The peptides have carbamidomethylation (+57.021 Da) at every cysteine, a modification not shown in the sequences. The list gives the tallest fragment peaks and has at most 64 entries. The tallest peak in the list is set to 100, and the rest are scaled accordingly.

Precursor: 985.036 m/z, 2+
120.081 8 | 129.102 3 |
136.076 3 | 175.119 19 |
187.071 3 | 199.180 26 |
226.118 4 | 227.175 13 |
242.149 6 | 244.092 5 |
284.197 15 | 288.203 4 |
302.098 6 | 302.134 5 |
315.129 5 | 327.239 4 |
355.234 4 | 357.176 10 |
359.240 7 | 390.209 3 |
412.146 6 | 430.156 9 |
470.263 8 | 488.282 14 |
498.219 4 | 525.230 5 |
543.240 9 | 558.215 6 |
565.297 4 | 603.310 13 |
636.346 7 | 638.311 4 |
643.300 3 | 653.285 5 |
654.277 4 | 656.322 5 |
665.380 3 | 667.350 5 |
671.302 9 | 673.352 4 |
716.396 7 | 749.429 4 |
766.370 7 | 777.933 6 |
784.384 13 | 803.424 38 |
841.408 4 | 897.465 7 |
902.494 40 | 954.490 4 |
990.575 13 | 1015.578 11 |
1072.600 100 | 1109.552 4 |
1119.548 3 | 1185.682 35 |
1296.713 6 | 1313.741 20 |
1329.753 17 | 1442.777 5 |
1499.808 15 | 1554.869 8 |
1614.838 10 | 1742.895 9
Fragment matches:
175.119,y1
288.203,y2
359.240,y3
488.282,y4
603.310,y5
716.396,y6
803.424,y7
902.494,y8
1015.578,y9
1072.600,y10
1185.682,y11
1313.741,y12
1442.777,y13
1499.808,y14
1614.838,y15
1742.895,y17
227.175,b2
284.197,b3
355.234,b4
470.263,b5
656.322,b7
784.384,b8
897.465,b9
954.490,b10
1296.713,y12-17
638.311,b7-18
766.370,b8-18
199.180,a2
327.239,a4
187.071,int AD
242.149,int QI
244.092,int GAD
302.098,int DGE
315.129,int GEQ
357.176,int IGAD
430.156,int DGEQ
Call: LIGADGEQIGIVSIDEALR (confident)
Elemental formula: C85H145N23O30
Calculated monoisotopic mass: 1968.0528 Da
Explained intensity: 76%
Residues whose order the peaks leave open: none

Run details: For digestion, trypsin was used. Source instrument: Q Exactive HF.